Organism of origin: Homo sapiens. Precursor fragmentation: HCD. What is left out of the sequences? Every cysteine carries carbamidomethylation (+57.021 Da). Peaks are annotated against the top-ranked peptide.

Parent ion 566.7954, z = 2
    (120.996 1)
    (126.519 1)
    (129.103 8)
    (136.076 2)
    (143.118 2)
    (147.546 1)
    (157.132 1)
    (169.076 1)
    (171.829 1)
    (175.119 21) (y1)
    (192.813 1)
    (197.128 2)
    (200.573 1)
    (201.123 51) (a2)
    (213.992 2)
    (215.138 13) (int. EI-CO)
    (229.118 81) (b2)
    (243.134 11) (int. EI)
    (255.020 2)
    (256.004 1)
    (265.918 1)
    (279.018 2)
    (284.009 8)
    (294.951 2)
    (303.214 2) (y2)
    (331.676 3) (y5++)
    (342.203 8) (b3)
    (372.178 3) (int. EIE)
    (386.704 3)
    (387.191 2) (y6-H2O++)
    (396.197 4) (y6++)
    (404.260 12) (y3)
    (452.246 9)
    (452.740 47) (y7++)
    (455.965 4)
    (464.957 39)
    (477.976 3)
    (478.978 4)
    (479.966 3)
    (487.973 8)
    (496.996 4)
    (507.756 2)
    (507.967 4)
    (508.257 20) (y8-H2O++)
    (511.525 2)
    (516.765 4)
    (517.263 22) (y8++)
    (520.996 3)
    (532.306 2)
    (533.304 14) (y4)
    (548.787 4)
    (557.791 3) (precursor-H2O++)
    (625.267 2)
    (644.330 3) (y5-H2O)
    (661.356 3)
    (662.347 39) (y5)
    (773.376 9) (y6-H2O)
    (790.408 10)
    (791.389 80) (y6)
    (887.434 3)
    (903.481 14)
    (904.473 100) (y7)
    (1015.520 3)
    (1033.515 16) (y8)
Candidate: VEIEEQ[+0.9840]TKR (99%)
Elemental formula: C47H81N13O19
Mass error: -0.8 ppm
Explained intensity: 76%
Bonds covered: 8 of 8
Protein: Prolactin (PRL, P01236)
Position in protein: 145-153
Measured neutral mass: 1131.576 Da
Residues whose order the peaks leave open: none